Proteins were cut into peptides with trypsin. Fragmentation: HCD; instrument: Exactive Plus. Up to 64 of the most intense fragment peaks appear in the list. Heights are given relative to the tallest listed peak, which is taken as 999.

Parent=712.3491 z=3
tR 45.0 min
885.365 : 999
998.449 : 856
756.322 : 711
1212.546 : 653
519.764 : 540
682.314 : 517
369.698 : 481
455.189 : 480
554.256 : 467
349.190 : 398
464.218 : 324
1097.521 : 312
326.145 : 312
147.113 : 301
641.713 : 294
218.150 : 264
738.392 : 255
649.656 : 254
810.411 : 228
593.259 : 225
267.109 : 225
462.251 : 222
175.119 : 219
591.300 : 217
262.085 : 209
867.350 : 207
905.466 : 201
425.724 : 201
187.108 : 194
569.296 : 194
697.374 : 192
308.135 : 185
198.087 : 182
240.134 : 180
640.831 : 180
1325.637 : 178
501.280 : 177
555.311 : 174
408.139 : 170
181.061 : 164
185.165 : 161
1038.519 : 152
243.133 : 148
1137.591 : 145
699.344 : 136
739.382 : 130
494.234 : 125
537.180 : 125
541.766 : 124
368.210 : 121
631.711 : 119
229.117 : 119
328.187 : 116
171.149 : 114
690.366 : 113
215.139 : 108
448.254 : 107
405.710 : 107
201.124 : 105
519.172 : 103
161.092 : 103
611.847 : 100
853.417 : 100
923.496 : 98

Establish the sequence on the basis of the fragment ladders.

Precursor: m/z 712.3491; charge: 3+; neutral mass: 2134.025 Da.

We read the y series from the C-terminus, starting from water plus a proton (19.018):
y1 147.113: +128.095 = K
y2 218.150: +71.037 = A
y3 349.190: +131.040 = M
y4 464.218: +115.028 = D
y5 593.259: +129.041 = E
y6 756.322: +163.063 = Y
y7 885.365: +129.043 = E
y8 998.449: +113.084 = L/I
y9 1097.521: +99.072 = V
y10 1212.546: +115.025 = D
y11 1325.637: +113.091 = L/I
From the final y ion to the full peptide (MH+): 809.40 = an unresolved gap

b ladder, starting at 1.007 for a proton, read from the N-terminus:
b(n) 326.145: +325.138 = an unresolved gap
b(n) 455.189: +129.044 = E
b(n) 554.256: +99.067 = V
b(n) 682.314: +128.058 = Q
b(n) 810.411: +128.097 = K
b(n) 923.496: +113.085 = L/I
b(n) 1038.519: +115.023 = D
b(n) 1137.591: +99.072 = V

Combined: {325.138}EVQKLDVLEYEDMAK. These steps give only the mass of each gap. L stands for leucine or isoleucine, which have the same mass.

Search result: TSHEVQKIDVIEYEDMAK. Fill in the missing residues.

Gap 325.138 -> TSH (325.139)
The peptide's calculated mass is 2134.025 Da.

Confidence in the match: confident, 99%
Annotation:
y1 147.113
a2 161.092
y2-NH3 201.124
IE-CO internal 215.139
y2 218.150
EV internal 229.117
IE internal 243.133
HE internal 267.109
b3-H2O 308.135
b3 326.145
IDV internal 328.187
y3 349.190
b7(2+) 405.710
YED internal 408.139
b4 455.189
b8(2+) 462.251
y4 464.218
HEVQ internal 494.234
b9(2+) 519.764
EYED internal 537.180
b5 554.256
b10(2+) 569.296
y5 593.259
y16(3+) 649.656
b6 682.314
b12(2+) 690.366
y6 756.322
b7 810.411
y7-H2O 867.350
y7 885.365
b8 923.496
y8 998.449
b9 1038.519
y9 1097.521
b10 1137.591
y10 1212.546
y11 1325.637